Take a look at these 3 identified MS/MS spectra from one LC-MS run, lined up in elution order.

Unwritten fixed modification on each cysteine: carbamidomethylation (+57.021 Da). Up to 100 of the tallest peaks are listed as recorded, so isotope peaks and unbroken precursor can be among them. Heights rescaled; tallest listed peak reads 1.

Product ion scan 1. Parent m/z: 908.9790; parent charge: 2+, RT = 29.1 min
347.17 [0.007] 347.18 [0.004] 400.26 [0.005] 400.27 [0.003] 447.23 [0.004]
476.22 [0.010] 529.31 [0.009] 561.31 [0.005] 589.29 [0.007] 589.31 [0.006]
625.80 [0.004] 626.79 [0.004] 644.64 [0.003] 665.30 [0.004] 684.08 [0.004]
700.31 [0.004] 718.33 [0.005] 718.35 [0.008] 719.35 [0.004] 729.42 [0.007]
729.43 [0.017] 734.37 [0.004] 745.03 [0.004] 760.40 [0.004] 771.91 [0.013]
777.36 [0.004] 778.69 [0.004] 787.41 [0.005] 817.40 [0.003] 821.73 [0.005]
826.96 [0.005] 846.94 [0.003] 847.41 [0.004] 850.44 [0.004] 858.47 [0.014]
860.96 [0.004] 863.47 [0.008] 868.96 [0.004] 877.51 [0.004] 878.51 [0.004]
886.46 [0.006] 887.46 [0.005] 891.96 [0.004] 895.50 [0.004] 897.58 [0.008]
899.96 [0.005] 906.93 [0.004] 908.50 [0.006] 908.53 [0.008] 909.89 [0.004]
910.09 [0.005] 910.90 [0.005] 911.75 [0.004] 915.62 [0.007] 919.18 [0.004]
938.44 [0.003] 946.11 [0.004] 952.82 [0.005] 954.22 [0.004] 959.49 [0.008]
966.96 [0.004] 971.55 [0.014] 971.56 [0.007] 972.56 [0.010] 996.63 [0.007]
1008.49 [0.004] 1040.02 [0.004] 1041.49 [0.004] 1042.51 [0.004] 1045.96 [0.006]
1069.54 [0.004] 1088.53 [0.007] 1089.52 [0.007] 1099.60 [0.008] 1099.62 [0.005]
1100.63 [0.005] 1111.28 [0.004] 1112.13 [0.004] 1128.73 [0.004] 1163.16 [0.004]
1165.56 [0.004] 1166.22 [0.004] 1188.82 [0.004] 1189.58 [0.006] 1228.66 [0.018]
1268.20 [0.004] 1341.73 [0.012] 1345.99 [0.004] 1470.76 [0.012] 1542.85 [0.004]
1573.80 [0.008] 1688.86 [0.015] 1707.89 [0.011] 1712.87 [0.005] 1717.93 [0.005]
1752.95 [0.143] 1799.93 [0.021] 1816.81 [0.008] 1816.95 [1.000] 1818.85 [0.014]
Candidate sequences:
- M(ox)KAELEQLETVERPK | 0.90
Annotation:
1816.95,prec
1228.66,y(10)
729.43,y(6)
971.55,y(8)
858.47,y(7)
1341.73,y(11)
1470.76,y(12)
972.56,y(8) isotope
476.22,b(4)
529.31,y(4)
1573.80,b(13)
718.35,b(6)
959.49,b(8)
347.17,b(3)
1088.53,b(9)
589.31,b(5)
1189.58,b(10)
400.26,y(3)
899.96,prec-H2O 2+
1099.62,y(9)
561.31,a(5)
1100.63,y(9) isotope
787.41,b(13) 2+
826.96,y(14)-NH3 2+
719.35,b(6) isotope

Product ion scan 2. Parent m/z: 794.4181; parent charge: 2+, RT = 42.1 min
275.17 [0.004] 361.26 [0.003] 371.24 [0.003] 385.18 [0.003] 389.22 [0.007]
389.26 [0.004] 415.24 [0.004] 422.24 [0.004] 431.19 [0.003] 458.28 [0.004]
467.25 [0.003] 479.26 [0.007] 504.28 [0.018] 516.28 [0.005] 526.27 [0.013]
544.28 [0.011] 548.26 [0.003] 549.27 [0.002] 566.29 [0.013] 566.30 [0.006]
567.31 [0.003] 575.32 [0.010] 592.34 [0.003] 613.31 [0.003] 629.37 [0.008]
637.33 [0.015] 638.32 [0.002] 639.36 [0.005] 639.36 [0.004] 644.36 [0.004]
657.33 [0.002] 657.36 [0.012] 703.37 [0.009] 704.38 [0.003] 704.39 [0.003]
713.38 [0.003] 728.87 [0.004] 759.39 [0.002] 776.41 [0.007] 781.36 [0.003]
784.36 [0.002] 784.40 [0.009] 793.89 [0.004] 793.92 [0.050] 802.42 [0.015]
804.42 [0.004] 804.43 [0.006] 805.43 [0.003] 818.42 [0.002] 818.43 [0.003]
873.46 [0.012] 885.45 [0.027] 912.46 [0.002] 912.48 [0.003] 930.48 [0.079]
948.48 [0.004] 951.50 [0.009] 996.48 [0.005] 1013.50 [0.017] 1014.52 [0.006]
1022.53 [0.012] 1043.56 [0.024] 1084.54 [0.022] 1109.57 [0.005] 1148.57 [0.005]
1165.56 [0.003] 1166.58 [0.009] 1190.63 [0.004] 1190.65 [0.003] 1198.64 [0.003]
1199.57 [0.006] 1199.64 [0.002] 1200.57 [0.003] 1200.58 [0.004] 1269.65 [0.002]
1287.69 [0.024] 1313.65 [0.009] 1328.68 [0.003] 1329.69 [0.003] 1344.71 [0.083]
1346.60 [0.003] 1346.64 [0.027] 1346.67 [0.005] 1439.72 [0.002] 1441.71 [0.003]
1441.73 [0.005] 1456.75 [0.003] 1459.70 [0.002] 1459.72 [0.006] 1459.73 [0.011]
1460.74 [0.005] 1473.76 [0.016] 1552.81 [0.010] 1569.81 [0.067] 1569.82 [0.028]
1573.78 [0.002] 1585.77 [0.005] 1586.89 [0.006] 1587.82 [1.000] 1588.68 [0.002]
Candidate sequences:
- KLFDAQTFASGFQK | 0.90
Annotation:
1587.82,prec
885.45,y(8)
1346.64,y(12)
1084.54,y(10)
504.28,b(4)
1013.50,y(9)
637.33,y(6)
566.29,y(5)
1022.53,b(9)
1459.73,y(13)
575.32,b(5)
703.37,b(6)
1313.65,b(12)
784.40,y(7)
951.50,b(8)
1166.58,b(11)
479.26,y(4)
1199.57,y(11)
804.43,b(7)
1460.74,y(13) isotope
996.48,y(9)-NH3
1148.57,b(11)-H2O
1109.57,b(10)
389.26,b(3)
1200.58,y(11) isotope
422.24,y(3)
275.17,y(2)
1200.57,y(11) isotope
361.26,a(3)
704.38,b(6) isotope
467.25,b(8)-H2O 2+
371.24,b(3)-H2O
805.43,b(7) isotope
1441.71,b(13)
657.33,b(12) 2+
Another precursor seems to contribute: IEGPFLGAYIHAGNK/2 at m/z 793.92, with y(5) 526.27, b(5) 544.28, y(6) 639.36, b(6) 657.36, y(7) 802.42, y(8) 873.46, y(9) 930.48, b(9) 948.48, y(10) 1043.56, y(11) 1190.63, y(12) 1287.69, y(13) 1344.71

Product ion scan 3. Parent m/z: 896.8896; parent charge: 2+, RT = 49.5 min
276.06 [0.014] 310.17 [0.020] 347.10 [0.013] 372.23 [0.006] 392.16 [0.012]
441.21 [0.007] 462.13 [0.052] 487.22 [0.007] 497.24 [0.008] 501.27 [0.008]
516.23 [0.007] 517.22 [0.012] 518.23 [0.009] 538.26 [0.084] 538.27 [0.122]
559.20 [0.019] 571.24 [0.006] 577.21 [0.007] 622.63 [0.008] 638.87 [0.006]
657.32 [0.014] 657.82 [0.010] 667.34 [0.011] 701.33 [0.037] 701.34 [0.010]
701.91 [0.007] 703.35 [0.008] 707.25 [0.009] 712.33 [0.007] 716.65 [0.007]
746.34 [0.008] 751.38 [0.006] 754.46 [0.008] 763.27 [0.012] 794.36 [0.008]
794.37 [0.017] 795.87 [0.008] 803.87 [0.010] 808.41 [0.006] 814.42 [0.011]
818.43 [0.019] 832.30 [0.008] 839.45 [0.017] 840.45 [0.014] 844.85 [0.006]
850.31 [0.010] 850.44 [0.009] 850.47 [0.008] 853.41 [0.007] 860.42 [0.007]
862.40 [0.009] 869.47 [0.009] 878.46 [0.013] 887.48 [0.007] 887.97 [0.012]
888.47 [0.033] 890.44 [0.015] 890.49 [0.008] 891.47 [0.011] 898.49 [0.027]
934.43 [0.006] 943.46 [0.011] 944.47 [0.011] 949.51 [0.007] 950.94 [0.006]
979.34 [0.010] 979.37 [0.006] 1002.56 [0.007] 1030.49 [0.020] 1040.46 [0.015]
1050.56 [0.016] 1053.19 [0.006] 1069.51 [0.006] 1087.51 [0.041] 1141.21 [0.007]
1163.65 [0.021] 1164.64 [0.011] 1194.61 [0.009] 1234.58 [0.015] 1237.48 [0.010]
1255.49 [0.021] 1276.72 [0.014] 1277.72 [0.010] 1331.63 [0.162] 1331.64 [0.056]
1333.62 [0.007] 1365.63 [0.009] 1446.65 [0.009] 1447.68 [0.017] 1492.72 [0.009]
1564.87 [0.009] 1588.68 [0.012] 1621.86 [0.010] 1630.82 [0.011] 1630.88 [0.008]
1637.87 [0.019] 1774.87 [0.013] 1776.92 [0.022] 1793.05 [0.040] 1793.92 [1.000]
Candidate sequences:
- DACDPFGSELYPMYK | 0.99
Annotation:
1331.63,y(11)
538.27,y(4)
462.13,b(4)
1087.51,y(9)
701.33,y(5)
1255.49,b(11)
1030.49,y(8)
310.17,y(2)
1234.58,y(10)
657.32,y(11)-H2O 2+
347.10,b(3)
763.27,b(7)
1588.68,y(13)-H2O
943.46,y(7)
944.47,y(7) isotope
814.42,y(6)
657.82,y(11)-H2O 2+ isotope
850.31,b(8)
979.34,b(9)
803.87,y(13) 2+
1237.48,b(11)-H2O
1446.65,y(12)
518.23,int(PFGSE)
832.30,b(8)-H2O
441.21,y(3)
1069.51,y(9)-H2O
Another precursor seems to contribute: AEGTGVILTVSQNAFGVK/2 at m/z 895.99, with y(8) 850.44, y(9) 949.51, y(10) 1050.56, y(11) 1163.65, y(12) 1276.72

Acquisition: The sample analysed here came from Chryseobacterium nematophagum. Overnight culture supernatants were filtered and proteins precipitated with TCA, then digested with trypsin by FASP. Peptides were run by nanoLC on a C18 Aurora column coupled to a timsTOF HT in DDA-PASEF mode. Conditions of this sample: material: culture supernatant (secreted proteins); time: overnight culture; extract: TCA precipitation. Protease for the digest: trypsin. Acquisition was done on timsTOF HT.